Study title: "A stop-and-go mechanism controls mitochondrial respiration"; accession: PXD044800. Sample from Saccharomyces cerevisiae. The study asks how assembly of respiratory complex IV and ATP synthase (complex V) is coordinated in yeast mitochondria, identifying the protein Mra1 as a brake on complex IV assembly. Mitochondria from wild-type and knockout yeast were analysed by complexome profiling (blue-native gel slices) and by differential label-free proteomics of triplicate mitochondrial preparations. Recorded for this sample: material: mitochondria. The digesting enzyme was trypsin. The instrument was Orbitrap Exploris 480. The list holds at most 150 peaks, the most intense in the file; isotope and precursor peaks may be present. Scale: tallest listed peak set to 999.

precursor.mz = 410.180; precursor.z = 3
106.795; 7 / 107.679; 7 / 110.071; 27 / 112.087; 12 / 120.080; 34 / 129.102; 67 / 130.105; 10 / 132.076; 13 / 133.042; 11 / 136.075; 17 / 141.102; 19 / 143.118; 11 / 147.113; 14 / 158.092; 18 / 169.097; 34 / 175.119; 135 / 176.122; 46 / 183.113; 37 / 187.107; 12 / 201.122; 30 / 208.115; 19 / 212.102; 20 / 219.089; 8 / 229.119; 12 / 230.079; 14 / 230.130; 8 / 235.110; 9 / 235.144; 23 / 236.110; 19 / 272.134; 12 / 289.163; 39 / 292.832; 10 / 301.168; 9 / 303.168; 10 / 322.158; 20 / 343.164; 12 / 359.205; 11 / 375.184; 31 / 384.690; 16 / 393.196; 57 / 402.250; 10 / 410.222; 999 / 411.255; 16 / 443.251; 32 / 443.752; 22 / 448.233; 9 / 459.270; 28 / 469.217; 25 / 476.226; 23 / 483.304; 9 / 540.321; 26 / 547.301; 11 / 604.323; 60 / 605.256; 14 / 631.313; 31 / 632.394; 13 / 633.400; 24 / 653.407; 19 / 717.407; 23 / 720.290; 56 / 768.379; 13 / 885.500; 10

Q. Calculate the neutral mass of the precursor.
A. Result 1227.518 Da; calc: (m/z − 1.00728) × 3.

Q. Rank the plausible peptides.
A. {"NC(+57.02)WHGDGINR": 0.99}

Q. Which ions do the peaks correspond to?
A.
175.119 y1
289.163 y2
402.250 y3
459.270 y4
631.313 y6
768.379 y7
384.690 y7^2
158.092 y1-17
272.134 y2-17
469.217 y8-17^2
230.079 internal-GDG
110.071 H immonium
112.087 R-17 immonium
133.042 C(cam) immonium
176.122 y1 isotope
Likely interfering peptide: LDNPAIGPM(+15.99)RK/3 at m/z 409.89, with y1 147.113, b2 229.119, b3 343.164, y4 547.301, y5 604.323, y6 717.407, y8 885.500